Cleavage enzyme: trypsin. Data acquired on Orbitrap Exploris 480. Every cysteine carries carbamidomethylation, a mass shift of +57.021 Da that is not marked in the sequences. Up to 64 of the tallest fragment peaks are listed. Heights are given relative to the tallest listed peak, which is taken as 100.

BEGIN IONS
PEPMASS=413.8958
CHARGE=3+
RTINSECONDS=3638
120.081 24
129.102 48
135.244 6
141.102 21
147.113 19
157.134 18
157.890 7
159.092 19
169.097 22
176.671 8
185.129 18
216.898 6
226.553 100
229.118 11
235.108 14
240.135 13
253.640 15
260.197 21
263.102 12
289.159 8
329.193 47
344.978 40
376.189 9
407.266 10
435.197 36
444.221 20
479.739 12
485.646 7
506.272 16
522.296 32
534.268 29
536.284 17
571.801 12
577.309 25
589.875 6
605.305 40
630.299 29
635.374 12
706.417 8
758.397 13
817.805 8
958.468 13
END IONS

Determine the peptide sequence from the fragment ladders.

The neutral mass of the precursor (m/z 413.8958, 3+) is 1238.666 Da.

y ions read from the C-terminal end; the starting point is water plus a proton (19.018):
y1 147.113: +128.095 = K
y2 260.197: +113.084 = L/I
y3 407.266: +147.069 = F
y4 522.296: +115.030 = D
y5 635.374: +113.078 = L/I
y6 706.417: +71.043 = A
How far from the last y ion to MH+? 533.26 = an open gap

b ions read from the N-terminal end; the starting point is a proton (1.007):
b? 435.197: +434.190 = an open gap
b? 534.268: +99.071 = V
b? 605.305: +71.037 = A

Partial sequence: {434.190}VALDFLK. Leu and Ile weigh the same, so both are written L.

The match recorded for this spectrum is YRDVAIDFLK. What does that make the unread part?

The gap of 434.190 is YRD, calculated 434.191.
Its calculated mass is 1238.666 Da, and the precursor gives 1238.666.

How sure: firm
Fragment ions: F immonium 120.081, y1-H2O+ 129.102, y1+ 147.113, y2+ 260.197, internal IDF 376.189, y3+ 407.266, b3+ 435.197, a4+ 506.272, y4+ 522.296, b4+ 534.268, a5+ 577.309, b5+ 605.305, y5+ 635.374, y6+ 706.417